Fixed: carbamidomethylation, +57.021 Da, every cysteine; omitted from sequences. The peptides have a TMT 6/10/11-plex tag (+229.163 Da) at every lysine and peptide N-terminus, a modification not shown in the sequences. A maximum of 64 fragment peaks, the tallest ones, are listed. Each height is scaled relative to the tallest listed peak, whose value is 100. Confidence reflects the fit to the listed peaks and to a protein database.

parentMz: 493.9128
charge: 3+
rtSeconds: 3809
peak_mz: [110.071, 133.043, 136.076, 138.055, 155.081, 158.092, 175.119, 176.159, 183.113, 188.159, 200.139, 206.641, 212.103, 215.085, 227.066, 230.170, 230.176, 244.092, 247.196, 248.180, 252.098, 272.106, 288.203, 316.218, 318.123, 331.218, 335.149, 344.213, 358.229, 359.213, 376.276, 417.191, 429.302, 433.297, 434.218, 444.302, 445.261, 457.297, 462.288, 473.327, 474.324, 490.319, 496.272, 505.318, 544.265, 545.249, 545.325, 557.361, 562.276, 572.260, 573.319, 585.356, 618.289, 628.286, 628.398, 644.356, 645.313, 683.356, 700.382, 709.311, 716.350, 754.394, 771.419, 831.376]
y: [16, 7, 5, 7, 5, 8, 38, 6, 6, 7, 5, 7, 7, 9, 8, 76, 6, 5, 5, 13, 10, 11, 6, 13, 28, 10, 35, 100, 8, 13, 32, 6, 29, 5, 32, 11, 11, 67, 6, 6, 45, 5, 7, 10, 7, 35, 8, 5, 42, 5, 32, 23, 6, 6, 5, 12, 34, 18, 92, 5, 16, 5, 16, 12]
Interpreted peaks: 344.213 b1, 700.382 b4, 230.170 whole tag, 457.297 b2, 562.276 y4, 175.119 y1, 545.249 y4-NH3, 335.149 y2, 645.313 y5-CH4SO, 434.218 y3, 429.302 a2, 318.123 y2-NH3, 585.356 b3, 683.356 b4-NH3, 771.419 b5, 716.350 y6-CH4SO, 316.218 a1, 831.376 y7-CH4SO, 158.092 y1-NH3, 544.265 y4-H2O, 133.043 imm(C(cam)), 417.191 y3-NH3, 709.311 y5, 754.394 b5-NH3, 557.361 a3, 244.092 internal QD
Assignment: NLQDAM(ox)QVCR (confidence 99%)
Mods: oxidation on M6; Chemical formula: C56[13C]4H103N18[15N]O20S2; Observed mass: 1478.717 Da; Order taken from the database: none

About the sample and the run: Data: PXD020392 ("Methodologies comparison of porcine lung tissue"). Sampled organism(s): Sus scrofa domesticus. Conditions of this sample: material: lung tissue; tmt mix: control and hydrogen sulfide inhalation lung samples; fraction: fraction 4. The proteins were cleaved with trypsin. Instrument and fragmentation method: Orbitrap Fusion Lumos, HCD.